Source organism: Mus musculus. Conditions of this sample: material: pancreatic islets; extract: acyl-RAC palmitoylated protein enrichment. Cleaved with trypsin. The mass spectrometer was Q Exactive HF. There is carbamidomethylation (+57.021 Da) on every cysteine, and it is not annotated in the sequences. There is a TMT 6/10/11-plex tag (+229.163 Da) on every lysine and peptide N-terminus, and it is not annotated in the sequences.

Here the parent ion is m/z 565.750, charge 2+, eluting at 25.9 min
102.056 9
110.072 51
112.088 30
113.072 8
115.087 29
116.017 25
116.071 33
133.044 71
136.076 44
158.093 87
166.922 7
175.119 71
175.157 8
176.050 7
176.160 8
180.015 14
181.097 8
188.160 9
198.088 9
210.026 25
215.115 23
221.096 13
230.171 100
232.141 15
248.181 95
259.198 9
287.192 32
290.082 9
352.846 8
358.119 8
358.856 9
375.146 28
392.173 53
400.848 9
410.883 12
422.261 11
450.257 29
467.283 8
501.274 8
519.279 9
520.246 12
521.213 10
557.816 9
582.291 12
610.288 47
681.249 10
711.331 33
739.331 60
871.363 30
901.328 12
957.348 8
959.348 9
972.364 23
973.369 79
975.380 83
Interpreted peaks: 175.12 -> y1; 232.14 -> y2; 392.17 -> y3; 521.21 -> y4; 681.25 -> y5; 287.19 -> b1; 450.26 -> b2; 610.29 -> b3; 739.33 -> b4; 158.09 -> y1-NH3; 215.12 -> y2-NH3; 375.15 -> y3-NH3; 259.20 -> a1; 422.26 -> a2; 582.29 -> a3; 711.33 -> a4; 102.06 -> Imm-E; 112.09 -> Imm-R-NH3; 133.04 -> Imm-C(cam); 136.08 -> Imm-Y; 230.17 -> cleaved tag
Top hit: GYCECGR
Match probability: 99%
Other contenders: none
Mods: only the fixed ones
Chemical formula: C42[13C]4H72N13[15N]O15S2
Calculated mass: 1129.4848 Da
Matched intensity: 53%
Bonds covered: 6 of 6
Protein: Integrin beta-4 (Itgb4, A2A863)
Taxon: Mus musculus
Measured neutral mass: 1129.485 Da
Order taken from the database: none